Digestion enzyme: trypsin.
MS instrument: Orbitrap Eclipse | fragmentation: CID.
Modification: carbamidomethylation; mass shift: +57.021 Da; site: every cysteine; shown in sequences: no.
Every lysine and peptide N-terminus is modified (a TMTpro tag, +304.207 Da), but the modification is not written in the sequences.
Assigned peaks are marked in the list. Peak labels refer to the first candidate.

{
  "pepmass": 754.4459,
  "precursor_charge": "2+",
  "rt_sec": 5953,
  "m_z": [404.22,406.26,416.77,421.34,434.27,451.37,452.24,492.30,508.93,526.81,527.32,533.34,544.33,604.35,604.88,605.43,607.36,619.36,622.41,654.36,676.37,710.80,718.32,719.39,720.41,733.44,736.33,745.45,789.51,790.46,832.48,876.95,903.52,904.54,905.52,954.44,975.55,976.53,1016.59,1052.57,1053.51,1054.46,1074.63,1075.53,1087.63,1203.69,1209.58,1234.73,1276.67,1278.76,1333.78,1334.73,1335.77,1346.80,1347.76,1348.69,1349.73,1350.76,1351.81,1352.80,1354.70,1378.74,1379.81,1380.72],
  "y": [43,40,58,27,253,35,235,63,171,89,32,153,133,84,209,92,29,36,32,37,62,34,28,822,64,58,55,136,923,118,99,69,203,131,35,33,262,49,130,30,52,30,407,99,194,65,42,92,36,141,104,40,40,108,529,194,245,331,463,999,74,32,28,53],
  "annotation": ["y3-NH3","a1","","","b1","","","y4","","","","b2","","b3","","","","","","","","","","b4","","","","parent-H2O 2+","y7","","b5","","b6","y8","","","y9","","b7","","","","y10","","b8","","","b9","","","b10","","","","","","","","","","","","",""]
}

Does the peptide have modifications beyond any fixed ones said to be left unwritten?
Nope.

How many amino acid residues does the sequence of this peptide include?
Number of residues: 11.

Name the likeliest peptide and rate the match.
1. EVADLALAFVR, probability 0.99